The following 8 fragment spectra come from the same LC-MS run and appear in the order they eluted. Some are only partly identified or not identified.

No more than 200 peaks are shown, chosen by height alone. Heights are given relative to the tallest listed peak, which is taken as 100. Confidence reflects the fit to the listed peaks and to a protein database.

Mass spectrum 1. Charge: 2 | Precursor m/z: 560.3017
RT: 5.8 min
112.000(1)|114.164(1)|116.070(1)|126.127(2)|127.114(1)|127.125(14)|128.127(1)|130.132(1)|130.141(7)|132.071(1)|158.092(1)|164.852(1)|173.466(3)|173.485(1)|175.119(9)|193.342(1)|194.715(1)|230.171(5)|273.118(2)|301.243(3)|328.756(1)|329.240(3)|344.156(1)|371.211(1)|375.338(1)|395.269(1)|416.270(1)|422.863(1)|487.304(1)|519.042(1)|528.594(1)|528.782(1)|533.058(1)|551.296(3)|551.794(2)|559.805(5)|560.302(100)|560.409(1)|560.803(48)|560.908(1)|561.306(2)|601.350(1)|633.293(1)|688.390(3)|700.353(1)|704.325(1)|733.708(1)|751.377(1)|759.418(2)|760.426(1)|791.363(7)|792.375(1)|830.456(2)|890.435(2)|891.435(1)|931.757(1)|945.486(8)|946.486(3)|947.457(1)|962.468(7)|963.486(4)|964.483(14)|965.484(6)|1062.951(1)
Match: (tmt)-VSAGGSAADR
Confidence: 0.98
Fragment ions: 175.119 = y1; 633.293 = y7; 704.325 = y8; 791.363 = y9; 329.240 = b1; 416.270 = b2; 487.304 = b3; 601.350 = b5; 688.390 = b6; 759.418 = b7; 830.456 = b8; 945.486 = b9; 158.092 = y1-17; 273.118 = y2-17; 344.156 = y3-17; 301.243 = a1; 551.296 = precursor-18(2+); 560.302 = precursor(2+); 230.171 = intact tag; 126.127 = reporter; 127.125 = reporter; 128.127 = reporter; 130.132 = reporter; 130.141 = reporter; 551.794 = precursor-18(2+) M+1; 560.803 = precursor(2+) M+1; 561.306 = precursor(2+) M+2; 760.426 = b7 M+1; 946.486 = b9 M+1

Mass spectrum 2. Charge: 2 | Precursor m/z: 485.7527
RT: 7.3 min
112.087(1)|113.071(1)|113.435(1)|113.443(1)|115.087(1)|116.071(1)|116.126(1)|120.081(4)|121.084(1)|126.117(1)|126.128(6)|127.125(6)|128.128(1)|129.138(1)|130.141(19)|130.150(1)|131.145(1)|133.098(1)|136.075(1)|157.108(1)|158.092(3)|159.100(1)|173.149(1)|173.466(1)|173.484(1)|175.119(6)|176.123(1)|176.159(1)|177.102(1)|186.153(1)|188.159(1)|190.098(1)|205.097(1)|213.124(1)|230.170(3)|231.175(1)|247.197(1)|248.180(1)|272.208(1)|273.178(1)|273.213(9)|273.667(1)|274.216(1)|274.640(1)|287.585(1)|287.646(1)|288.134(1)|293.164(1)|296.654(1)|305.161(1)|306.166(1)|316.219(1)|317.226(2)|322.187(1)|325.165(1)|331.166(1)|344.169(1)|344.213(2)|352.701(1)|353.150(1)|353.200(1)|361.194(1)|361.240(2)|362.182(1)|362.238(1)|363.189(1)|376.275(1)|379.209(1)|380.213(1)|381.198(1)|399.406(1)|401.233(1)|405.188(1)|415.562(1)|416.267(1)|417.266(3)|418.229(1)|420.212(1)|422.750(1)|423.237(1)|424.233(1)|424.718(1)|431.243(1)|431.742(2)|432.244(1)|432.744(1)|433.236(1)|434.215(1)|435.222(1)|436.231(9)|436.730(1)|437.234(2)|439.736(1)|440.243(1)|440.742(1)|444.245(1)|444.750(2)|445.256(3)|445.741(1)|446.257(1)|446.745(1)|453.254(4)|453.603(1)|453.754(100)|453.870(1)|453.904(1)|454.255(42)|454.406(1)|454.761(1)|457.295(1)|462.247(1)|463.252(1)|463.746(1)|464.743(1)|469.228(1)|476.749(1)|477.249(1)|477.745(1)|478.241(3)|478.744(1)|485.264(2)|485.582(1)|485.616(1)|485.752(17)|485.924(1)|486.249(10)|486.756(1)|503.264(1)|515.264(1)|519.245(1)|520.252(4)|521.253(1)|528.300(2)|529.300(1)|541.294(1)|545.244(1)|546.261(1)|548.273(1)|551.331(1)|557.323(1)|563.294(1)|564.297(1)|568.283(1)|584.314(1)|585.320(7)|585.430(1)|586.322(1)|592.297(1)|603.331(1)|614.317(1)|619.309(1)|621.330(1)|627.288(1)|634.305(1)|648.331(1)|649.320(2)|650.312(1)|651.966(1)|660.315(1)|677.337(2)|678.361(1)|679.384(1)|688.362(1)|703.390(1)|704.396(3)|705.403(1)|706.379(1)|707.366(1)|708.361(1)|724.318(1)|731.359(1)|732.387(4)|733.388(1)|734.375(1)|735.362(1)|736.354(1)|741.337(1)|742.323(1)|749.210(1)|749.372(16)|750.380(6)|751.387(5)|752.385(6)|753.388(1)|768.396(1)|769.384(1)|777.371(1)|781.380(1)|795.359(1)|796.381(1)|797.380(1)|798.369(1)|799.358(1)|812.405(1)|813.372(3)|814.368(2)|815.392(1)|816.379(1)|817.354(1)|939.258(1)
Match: no confident match

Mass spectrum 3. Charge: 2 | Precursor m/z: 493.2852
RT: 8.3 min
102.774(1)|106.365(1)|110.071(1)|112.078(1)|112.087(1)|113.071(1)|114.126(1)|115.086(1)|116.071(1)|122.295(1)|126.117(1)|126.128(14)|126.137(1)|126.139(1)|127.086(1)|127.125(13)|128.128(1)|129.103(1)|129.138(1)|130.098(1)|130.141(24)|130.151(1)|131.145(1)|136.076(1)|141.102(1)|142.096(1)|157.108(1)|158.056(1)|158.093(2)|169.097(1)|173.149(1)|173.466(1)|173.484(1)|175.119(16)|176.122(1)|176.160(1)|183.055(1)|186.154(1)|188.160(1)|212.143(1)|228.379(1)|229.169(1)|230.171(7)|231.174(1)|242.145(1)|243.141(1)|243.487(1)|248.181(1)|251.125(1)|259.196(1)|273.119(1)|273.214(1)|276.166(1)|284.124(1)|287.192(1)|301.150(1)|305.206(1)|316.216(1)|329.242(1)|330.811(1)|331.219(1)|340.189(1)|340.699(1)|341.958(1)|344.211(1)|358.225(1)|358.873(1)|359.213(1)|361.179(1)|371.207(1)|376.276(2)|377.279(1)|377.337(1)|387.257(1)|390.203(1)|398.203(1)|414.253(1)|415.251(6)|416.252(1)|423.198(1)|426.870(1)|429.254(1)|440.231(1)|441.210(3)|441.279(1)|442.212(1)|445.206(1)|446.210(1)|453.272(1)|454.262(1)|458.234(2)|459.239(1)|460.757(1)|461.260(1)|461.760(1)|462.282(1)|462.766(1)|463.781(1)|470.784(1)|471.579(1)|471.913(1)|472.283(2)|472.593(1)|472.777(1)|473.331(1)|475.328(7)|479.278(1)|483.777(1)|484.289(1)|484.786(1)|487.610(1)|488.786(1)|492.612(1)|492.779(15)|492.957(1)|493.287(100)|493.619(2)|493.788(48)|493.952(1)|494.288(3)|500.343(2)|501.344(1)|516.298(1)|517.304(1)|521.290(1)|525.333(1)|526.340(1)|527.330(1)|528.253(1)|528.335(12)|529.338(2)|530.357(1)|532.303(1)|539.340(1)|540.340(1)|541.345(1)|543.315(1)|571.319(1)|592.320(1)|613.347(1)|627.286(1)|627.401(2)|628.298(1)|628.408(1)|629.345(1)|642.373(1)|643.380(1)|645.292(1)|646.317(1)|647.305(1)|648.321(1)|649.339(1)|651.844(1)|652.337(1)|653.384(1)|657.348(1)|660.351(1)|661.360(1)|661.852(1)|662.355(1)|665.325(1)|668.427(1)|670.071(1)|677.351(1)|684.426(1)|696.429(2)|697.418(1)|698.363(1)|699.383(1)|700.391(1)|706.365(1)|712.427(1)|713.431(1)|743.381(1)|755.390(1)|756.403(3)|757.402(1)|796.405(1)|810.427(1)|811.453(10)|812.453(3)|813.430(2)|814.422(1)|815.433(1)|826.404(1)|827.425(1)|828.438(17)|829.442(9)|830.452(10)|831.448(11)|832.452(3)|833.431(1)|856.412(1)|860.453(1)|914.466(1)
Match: (tmt)-GGALPADR
Confidence: 0.95
Fragment ions: 175.119 = y1; 361.179 = y3; 458.234 = y4; 571.319 = y5; 699.383 = y7; 287.192 = b1; 344.211 = b2; 415.251 = b3; 528.335 = b4; 696.429 = b6; 811.453 = b7; 157.108 = y1-18; 158.093 = y1-17; 273.119 = y2-17; 440.231 = y4-18; 441.210 = y4-17; 259.196 = a1; 316.216 = a2; 387.257 = a3; 500.343 = a4; 668.427 = a6; 493.287 = precursor(2+); 284.124 = int PAD; 112.087 = imm R-17; 230.171 = intact tag; 126.117 = reporter; 126.128 = reporter; 126.137 = reporter; 127.125 = reporter; 128.128 = reporter; 129.138 = reporter; 130.141 = reporter; 131.145 = reporter; 176.122 = y1 M+1; 231.174 = intact tag M+1; 416.252 = b3 M+1; 442.212 = y4-17 M+1; 459.239 = y4 M+1; 493.788 = precursor(2+) M+1; 494.288 = precursor(2+) M+2; 501.344 = a4 M+1; 529.338 = b4 M+1; 700.391 = y7 M+1; 812.453 = b7 M+1

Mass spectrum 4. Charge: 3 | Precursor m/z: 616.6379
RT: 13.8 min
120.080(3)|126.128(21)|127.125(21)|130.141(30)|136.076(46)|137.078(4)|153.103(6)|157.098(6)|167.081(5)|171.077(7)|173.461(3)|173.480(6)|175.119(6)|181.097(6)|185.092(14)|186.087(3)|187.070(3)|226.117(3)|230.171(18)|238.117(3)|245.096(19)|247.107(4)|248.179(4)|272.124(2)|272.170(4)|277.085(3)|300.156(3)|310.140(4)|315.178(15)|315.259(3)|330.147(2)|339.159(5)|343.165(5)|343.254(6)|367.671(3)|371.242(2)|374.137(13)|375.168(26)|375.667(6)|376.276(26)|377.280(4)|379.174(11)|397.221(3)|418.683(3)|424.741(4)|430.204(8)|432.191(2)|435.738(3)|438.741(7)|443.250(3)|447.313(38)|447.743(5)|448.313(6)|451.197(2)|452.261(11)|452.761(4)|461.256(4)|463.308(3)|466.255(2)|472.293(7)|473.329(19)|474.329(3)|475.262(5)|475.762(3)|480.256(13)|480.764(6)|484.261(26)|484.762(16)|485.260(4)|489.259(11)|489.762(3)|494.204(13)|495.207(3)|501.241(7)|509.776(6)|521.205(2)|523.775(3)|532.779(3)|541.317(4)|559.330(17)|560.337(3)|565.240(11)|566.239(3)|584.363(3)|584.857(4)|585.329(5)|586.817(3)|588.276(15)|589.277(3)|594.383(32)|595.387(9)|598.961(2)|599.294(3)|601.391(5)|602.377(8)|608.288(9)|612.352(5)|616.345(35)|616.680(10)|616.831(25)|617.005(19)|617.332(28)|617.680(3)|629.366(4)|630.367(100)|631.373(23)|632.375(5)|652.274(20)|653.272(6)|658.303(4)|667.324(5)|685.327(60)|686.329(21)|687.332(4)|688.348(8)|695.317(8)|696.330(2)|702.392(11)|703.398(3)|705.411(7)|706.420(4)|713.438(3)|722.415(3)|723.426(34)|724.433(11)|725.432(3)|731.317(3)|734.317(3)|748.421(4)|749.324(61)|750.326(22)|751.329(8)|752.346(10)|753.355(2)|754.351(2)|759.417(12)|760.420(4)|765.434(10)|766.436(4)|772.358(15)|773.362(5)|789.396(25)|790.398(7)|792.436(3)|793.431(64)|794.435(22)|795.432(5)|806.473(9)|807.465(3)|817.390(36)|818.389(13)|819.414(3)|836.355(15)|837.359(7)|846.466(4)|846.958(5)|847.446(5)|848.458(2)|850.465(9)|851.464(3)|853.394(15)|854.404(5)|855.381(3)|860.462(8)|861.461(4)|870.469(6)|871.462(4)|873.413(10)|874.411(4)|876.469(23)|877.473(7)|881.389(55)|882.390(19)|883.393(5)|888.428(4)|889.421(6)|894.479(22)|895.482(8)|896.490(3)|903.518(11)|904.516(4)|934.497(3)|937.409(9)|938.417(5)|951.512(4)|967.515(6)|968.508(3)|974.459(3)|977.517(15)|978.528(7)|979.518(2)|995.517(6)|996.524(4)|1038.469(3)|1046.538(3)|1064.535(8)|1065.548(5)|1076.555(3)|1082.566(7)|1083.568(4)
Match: (tmt)-SGSM(ox)SGEPM(ox)EFAK(tmt)
Confidence: 0.99
Fragment ions: 376.276 = y1; 447.313 = y2; 594.383 = y3; 723.426 = y4; 870.469 = y5; 435.738 = y5(2+); 967.515 = y6; 484.261 = y6(2+); 461.256 = b3; 608.288 = b4; 695.317 = b5; 752.346 = b6; 881.389 = b7; 705.411 = y4-18; 903.518 = y6-64; 452.261 = y6-64(2+); 685.327 = y10-18(2+); 443.250 = b3-18; 688.348 = b6-64; 817.390 = b7-64; 853.394 = a7; 374.137 = int EPM(ox); 521.205 = int PM(ox)EF; 120.080 = imm F; 230.171 = intact tag; 126.128 = reporter; 127.125 = reporter; 130.141 = reporter; 377.280 = y1 M+1; 448.313 = y2 M+1; 452.761 = y6-64(2+) M+1; 484.762 = y6(2+) M+1; 485.260 = y6(2+) M+2; 595.387 = y3 M+1; 706.420 = y4-18 M+1; 724.433 = y4 M+1; 725.432 = y4 M+2; 753.355 = b6 M+1; 818.389 = b7-64 M+1; 854.404 = a7 M+1; 882.390 = b7 M+1; 883.393 = b7 M+2; 904.516 = y6-64 M+1

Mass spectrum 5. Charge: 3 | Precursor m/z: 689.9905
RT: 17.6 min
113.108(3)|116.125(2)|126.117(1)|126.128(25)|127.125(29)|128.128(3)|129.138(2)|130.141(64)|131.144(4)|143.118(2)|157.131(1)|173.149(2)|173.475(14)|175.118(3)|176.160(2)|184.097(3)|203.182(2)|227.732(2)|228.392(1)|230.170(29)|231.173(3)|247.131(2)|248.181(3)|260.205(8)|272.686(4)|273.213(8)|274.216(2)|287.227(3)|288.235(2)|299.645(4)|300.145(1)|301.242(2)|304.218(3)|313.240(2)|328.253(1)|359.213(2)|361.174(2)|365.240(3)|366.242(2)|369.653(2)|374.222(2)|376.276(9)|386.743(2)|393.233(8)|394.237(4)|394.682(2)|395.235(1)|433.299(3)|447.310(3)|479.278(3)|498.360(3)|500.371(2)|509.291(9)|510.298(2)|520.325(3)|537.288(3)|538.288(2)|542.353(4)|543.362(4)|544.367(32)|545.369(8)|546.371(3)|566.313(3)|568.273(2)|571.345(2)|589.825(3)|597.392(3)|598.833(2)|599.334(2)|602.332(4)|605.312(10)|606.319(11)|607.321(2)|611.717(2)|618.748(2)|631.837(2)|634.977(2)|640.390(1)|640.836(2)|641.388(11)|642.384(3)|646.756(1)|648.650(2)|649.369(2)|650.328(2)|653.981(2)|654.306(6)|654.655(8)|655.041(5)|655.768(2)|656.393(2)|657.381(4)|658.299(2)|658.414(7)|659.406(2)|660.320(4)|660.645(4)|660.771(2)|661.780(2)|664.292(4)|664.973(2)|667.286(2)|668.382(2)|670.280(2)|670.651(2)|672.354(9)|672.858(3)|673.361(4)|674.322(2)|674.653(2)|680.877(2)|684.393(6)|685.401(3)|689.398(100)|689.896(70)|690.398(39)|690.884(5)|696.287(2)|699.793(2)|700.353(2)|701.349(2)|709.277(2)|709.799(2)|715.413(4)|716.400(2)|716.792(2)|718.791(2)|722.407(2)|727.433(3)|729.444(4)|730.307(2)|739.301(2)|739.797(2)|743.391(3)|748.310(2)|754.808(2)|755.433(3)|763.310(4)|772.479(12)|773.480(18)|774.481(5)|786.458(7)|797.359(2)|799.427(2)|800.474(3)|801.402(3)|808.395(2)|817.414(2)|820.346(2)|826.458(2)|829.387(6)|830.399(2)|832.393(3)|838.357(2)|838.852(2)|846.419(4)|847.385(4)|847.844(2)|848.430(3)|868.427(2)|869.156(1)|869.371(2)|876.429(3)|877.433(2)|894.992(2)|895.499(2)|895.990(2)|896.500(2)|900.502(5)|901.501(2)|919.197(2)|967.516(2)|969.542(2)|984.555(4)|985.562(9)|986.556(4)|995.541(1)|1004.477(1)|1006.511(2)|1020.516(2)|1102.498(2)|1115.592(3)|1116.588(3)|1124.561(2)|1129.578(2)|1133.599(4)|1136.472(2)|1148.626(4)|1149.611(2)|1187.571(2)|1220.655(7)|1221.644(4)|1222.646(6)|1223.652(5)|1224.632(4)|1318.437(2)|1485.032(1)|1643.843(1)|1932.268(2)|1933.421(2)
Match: not identified

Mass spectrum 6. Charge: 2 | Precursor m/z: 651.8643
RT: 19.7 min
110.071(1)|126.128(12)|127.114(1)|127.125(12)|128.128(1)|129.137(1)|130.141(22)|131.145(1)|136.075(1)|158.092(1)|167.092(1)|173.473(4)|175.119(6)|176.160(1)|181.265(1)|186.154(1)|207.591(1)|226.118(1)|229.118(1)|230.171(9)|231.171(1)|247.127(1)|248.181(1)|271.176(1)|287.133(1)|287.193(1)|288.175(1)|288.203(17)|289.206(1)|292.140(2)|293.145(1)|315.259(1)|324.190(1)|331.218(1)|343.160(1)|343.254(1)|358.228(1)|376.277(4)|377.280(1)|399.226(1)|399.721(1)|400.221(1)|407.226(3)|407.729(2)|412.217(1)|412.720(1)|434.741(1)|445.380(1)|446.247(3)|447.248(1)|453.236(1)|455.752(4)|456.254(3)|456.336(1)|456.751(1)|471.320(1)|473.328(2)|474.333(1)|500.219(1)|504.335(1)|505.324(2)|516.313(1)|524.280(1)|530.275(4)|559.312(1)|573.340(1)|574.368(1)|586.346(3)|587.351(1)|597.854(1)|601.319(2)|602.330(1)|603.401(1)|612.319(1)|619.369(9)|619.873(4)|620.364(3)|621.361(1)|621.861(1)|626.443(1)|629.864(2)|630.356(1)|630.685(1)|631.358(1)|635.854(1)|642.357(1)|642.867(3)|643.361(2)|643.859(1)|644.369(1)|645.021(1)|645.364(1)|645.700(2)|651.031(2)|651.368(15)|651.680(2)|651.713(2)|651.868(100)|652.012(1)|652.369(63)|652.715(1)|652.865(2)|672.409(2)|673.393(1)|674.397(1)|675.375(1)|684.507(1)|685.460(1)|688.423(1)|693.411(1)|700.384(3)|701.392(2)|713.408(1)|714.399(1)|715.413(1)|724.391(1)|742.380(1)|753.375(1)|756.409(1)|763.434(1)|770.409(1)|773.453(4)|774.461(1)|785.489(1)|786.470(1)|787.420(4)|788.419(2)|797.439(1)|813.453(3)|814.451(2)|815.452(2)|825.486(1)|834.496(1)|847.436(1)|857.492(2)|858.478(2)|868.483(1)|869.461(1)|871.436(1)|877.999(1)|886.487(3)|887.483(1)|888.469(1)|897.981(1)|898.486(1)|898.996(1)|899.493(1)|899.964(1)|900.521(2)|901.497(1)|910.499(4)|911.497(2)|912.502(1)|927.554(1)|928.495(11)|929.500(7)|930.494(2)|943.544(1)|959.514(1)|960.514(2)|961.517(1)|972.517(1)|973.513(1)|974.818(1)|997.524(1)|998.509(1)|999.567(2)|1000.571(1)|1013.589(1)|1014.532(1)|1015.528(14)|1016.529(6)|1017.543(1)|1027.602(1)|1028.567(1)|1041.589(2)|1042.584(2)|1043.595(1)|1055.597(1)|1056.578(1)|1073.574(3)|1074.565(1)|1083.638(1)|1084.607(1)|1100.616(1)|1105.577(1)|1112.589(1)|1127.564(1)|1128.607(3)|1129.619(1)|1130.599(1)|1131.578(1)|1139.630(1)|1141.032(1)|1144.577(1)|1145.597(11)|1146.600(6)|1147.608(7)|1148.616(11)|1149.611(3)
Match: (tmt)-GGADALTALER
Confidence: 0.98
Fragment ions: 175.119 = y1; 773.453 = y7; 888.469 = y8; 959.514 = y9; 287.193 = b1; 530.275 = b4; 601.319 = b5; 714.399 = b6; 815.452 = b7; 886.487 = b8; 999.567 = b9; 1128.607 = b10; 158.092 = y1-17; 287.133 = y2-17; 400.221 = y3-17; 871.436 = y8-17; 998.509 = y10-18; 797.439 = b7-18; 868.483 = b8-18; 1100.616 = a10; 642.867 = precursor-18(2+); 651.868 = precursor(2+); 230.171 = intact tag; 126.128 = reporter; 127.125 = reporter; 128.128 = reporter; 129.137 = reporter; 130.141 = reporter; 131.145 = reporter; 231.171 = intact tag M+1; 652.369 = precursor(2+) M+1; 652.865 = precursor(2+) M+2; 774.461 = y7 M+1; 887.483 = b8 M+1; 1000.571 = b9 M+1; 1129.619 = b10 M+1

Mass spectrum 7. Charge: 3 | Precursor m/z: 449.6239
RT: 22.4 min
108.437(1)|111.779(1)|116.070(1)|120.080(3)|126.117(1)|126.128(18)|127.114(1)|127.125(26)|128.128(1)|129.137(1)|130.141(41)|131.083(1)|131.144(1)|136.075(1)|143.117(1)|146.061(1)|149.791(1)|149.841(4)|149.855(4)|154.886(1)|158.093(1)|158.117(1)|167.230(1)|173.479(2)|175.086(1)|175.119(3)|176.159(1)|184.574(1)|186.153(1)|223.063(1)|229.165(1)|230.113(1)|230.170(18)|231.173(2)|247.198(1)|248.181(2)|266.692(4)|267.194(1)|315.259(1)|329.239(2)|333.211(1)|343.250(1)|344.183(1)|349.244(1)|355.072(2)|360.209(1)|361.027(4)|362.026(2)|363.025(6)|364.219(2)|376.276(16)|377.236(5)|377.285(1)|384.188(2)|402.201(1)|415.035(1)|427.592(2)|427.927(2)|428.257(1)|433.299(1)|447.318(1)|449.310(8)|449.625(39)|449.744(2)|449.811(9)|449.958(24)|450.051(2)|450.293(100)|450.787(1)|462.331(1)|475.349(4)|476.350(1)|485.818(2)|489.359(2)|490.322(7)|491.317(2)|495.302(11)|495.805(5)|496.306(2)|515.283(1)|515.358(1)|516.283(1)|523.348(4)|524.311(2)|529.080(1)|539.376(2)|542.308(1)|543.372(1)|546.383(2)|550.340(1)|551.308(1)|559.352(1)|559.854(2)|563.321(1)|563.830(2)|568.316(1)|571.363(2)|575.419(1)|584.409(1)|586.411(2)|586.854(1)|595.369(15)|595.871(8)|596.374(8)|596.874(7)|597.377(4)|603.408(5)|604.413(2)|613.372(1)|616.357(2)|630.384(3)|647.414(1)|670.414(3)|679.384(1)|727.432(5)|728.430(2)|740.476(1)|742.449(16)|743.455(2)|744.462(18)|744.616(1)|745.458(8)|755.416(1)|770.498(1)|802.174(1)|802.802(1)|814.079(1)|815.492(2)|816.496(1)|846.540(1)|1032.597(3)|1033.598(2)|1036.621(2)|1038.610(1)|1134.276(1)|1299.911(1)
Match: (tmt)-FLLPDRK(tmt)
Confidence: 0.90
Fragment ions: 376.276 = y1; 266.692 = y2(2+); 647.414 = y3; 744.462 = y4; 485.818 = y6(2+); 377.236 = b1; 490.322 = b2; 603.408 = b3; 815.492 = b5; 515.358 = y2-17; 630.384 = y3-17; 727.432 = y4-17; 364.219 = y4-17(2+); 349.244 = a1; 462.331 = a2; 575.419 = a3; 449.625 = precursor(3+); 120.080 = imm F; 230.170 = intact tag; 126.117 = reporter; 126.128 = reporter; 127.125 = reporter; 128.128 = reporter; 129.137 = reporter; 130.141 = reporter; 131.144 = reporter; 231.173 = intact tag M+1; 267.194 = y2(2+) M+1; 449.958 = precursor(3+) M+1; 604.413 = b3 M+1; 728.430 = y4-17 M+1; 745.458 = y4 M+1; 816.496 = b5 M+1

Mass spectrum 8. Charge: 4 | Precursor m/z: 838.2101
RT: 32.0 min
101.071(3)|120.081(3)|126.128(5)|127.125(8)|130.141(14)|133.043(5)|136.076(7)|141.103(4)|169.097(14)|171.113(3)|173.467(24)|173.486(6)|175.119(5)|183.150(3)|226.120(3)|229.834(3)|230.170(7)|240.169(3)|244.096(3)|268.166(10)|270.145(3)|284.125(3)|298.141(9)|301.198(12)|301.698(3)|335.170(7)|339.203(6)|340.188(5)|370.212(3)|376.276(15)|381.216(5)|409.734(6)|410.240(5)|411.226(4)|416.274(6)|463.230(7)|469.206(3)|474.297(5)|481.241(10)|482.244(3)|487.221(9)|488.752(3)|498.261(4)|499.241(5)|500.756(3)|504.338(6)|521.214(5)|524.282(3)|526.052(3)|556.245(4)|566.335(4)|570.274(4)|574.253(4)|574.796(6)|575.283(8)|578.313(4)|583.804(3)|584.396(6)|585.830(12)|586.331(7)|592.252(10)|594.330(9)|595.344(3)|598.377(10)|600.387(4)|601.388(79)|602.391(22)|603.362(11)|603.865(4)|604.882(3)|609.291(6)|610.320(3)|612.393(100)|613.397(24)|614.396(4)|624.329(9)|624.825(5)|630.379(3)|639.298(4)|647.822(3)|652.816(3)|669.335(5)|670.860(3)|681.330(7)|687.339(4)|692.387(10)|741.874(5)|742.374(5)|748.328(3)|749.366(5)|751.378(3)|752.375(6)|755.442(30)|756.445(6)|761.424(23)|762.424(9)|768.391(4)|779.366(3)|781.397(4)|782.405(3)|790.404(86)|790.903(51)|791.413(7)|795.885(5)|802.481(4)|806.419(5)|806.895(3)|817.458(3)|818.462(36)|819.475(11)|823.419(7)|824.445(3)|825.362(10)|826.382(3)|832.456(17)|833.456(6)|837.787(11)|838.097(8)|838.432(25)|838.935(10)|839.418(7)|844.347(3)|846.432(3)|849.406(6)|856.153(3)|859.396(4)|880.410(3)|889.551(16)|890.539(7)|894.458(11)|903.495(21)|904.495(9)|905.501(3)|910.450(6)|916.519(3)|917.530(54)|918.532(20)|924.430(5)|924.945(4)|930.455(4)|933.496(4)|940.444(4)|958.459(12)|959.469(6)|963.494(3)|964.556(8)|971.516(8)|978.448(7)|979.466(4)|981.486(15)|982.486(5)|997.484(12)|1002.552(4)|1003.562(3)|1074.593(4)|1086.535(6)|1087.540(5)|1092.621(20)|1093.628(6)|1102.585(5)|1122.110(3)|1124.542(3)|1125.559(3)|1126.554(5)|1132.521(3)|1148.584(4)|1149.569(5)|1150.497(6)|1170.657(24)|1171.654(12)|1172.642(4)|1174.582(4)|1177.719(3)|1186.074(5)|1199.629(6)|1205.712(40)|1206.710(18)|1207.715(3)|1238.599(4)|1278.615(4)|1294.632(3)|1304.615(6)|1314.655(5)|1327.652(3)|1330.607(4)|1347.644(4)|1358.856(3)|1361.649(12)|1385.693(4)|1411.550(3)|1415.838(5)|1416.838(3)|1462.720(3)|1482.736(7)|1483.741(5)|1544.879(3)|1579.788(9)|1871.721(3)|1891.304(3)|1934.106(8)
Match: unassigned

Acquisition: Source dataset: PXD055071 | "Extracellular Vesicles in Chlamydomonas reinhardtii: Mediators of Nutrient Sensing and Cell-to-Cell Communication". Organism: Chlamydomonas reinhardtii. Conditions of this sample: material: extracellular vesicles from culture medium. Protease for the digest: trypsin. Data were collected with HCD fragmentation on Orbitrap Fusion.